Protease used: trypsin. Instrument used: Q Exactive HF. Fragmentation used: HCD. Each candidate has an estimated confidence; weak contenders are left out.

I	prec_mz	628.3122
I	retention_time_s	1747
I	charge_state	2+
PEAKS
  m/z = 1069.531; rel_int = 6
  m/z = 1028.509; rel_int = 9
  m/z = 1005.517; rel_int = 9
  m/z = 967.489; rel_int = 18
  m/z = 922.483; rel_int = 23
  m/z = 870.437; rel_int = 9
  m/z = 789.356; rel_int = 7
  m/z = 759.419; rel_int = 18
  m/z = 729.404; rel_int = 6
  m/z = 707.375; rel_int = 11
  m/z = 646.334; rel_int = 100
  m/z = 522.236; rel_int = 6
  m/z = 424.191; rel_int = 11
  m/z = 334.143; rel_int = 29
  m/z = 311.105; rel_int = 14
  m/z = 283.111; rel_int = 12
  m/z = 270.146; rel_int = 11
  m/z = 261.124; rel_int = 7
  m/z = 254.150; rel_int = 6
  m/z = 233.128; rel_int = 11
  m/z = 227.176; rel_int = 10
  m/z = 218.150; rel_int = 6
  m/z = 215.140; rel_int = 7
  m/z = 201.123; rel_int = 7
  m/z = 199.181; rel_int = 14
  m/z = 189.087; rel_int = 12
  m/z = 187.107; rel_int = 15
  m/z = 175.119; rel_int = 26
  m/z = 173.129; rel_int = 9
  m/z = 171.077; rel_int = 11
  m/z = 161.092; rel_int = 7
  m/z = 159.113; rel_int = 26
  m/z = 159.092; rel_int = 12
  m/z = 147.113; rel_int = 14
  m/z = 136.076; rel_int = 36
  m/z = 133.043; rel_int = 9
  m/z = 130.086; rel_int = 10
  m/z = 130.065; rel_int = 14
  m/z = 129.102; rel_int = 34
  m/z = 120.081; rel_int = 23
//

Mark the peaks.
175.119	y1 +R
646.334	y6
759.419	y7 +L
922.483	y8 +Y
187.107	b2 +SV
334.143	b3 +M(+15.99)
1005.517	y9-CH4SO
270.146	b3-CH4SO
159.113	a2
254.150	int PGV
283.111	int M(+15.99)Y-CO
311.105	int M(+15.99)Y
424.191	int M(+15.99)YL
136.076	Y immonium

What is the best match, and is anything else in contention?
SVM(+15.99)YLPGVMSR
Confidence in the match: confident, 99%
Lower-ranked matches: none in contention

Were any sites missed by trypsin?
No missed sites.

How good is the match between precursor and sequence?
That is an error of -0.2 ppm, since the calculated m/z is 628.3123.

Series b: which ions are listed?
b2 and b3.